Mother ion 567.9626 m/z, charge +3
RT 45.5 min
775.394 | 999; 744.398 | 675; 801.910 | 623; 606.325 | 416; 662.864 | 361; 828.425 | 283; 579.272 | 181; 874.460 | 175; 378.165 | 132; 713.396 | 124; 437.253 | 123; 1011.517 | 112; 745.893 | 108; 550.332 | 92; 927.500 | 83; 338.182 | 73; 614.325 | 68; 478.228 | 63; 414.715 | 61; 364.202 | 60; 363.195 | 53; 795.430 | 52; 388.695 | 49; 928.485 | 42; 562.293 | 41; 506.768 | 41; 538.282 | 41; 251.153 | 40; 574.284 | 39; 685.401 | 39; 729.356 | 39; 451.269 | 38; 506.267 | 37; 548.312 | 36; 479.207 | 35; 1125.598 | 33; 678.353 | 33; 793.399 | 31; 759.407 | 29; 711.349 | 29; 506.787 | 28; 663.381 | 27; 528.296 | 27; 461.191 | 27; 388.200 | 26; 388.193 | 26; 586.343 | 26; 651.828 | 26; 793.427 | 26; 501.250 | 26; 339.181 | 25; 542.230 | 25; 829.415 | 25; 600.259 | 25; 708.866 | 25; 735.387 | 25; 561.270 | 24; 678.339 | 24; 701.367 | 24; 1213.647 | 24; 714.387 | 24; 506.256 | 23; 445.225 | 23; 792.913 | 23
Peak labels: 363.20 (y3); 478.23 (y4); 579.27 (y5); 678.34 (y6); 775.39 (y7); 388.20 (y7 2+); 874.46 (y8); 1011.52 (y9); 506.27 (y9 2+); 606.33 (y11 2+); 662.86 (y12 2+); 744.40 (y13 2+); 801.91 (y14 2+); 378.17 (b3); 828.43 (b7); 414.72 (b7 2+); 927.50 (b8); 561.27 (y5-H2O); 735.39 (y13-H2O 2+); 792.91 (y14-H2O 2+); 793.40 (y14-NH3 2+); 562.29 (p-NH3 3+); 338.18 (int. SLH); 437.25 (int. SLHV); 451.27 (int. LSLH); 506.77 (y9 2+ iso1)
Likeliest peptide: VDYLSLHVPVTDSTR (very strong, 99%)
Calculated monoisotopic mass: 1700.8733 Da
Share of listed intensity explained: 76%
Cleavages seen: 11 of 14
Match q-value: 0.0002
From protein: Glyoxylate reductase (NEF87_002044, A0ABY6HQJ2)
Residues: 200-214
Protein's organism: Candidatus Lokiarchaeum
Stretches of unproven order: S5-L6, S13-R15

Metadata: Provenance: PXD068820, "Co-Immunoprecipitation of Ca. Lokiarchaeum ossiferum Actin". Source species: Candidatus Lokiarchaeum ossiferum. Sample conditions: material: formaldehyde-crosslinked cell lysate; treatment: anti-Lokiactin antibody pull-down; extract: immunoprecipitation, on-bead digest. Digestion of the proteins employed trypsin. Instrument for these spectra: timsTOF HT.